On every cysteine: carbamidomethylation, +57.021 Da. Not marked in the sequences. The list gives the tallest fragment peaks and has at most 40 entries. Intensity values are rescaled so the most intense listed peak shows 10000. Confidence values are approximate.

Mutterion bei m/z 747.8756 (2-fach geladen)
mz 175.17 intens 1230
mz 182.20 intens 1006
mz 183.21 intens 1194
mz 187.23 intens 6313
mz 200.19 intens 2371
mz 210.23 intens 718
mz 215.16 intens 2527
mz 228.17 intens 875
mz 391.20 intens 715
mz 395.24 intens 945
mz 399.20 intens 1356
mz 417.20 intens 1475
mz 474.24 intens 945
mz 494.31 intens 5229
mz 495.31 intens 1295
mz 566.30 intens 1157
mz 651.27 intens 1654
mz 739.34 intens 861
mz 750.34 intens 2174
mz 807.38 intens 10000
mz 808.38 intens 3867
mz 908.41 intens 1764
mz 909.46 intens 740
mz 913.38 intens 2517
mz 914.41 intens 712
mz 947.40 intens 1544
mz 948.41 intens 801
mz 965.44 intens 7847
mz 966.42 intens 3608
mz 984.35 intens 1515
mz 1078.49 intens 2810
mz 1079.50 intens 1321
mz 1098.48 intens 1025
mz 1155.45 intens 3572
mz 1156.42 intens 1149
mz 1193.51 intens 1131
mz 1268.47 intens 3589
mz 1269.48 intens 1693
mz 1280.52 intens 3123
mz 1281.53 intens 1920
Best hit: TLSDLGTPTDVGYR
Match confidence: 99%
Close rivals: none close
Calculated mass: 1493.7362 Da | Precursor mass error: +0.3 ppm | Bond coverage: 9 of 13 | Residues the ladder does not order: T1-L2, P8-D10, G12-Y13
Peak annotations: y7+ at 807.38 | y9+ at 965.44 | a2+ at 187.23 | y4+ at 494.31 | y7+ isotope at 808.38 | y9+ isotope at 966.42 | y12+ at 1280.52 | y10+ at 1078.49 | b2+ at 215.16 | y12+ isotope at 1281.53 | y8+ at 908.41 | y9-H2O+ at 947.40 | b4+ at 417.20 | b4-H2O+ at 399.20 | y10+ isotope at 1079.50 | y4+ isotope at 495.31 | y1+ at 175.17 | y11+ at 1193.51 | y3+ at 395.24 | y9-H2O++ at 474.24 | y8+ isotope at 909.46

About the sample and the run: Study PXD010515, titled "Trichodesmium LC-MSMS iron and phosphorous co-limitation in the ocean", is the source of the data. Taxon: Trichodesmium erythraeum IMS101. Sample conditions: strain: IMS101. For digestion, trypsin was used. Instrument: Orbitrap Fusion. Fragment masses are of low resolution, good to about 0.5 m/z.